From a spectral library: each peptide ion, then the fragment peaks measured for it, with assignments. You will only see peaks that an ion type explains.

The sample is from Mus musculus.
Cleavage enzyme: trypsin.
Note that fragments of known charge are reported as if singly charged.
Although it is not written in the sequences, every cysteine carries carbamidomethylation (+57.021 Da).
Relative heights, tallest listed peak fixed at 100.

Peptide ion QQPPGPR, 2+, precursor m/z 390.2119
- 101.071 -- 5 = a1
- 112.087 -- 2 = Imm-R-NH3
- 175.119 -- 8 = y1
- 213.627 -- 3 = y4++
- 239.114 -- 14 = b2-H2O
- 240.097 -- 10 = b2-NH3
- 257.123 -- 4 = b2
- 329.192 -- 6 = y3
- 409.219 -- 2 = y4-NH3
- 426.245 -- 24 = y4
- 506.277 -- 4 = y5-NH3
- 523.299 -- 100 = y5
How sure: 95%

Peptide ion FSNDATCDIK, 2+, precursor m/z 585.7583
- 120.081 -- 100 = Imm-F
- 129.102 -- 28 = y1-H2O
- 130.086 -- 13 = y1-NH3
- 133.043 -- 9 = Imm-C(cam)
- 147.113 -- 32 = y1
- 207.113 -- 29 = a2
- 235.108 -- 11 = b2
- 260.197 -- 15 = y2
- 535.255 -- 10 = y4
- 636.301 -- 22 = y5
- 707.338 -- 20 = y6
- 822.362 -- 17 = y7
- 936.409 -- 28 = y8
- 1023.440 -- 27 = y9
How sure: 99%

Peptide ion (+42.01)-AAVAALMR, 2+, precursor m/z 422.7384
- 104.053 -- 2 = Imm-M
- 114.055 -- 3 = b1
- 158.092 -- 2 = y1-NH3
- 175.119 -- 12 = y1
- 185.092 -- 23 = b2
- 242.150 -- 3 = AVA internal
- 256.165 -- 13 = a3
- 284.161 -- 15 = b3
- 289.132 -- 6 = y2-NH3
- 306.159 -- 5 = y2
- 355.199 -- 3 = b4
- 402.218 -- 2 = y3-NH3
- 419.242 -- 8 = y3
- 490.280 -- 35 = y4
- 561.318 -- 100 = y5
- 660.383 -- 19 = y6
- 731.421 -- 6 = y7
How sure: 99%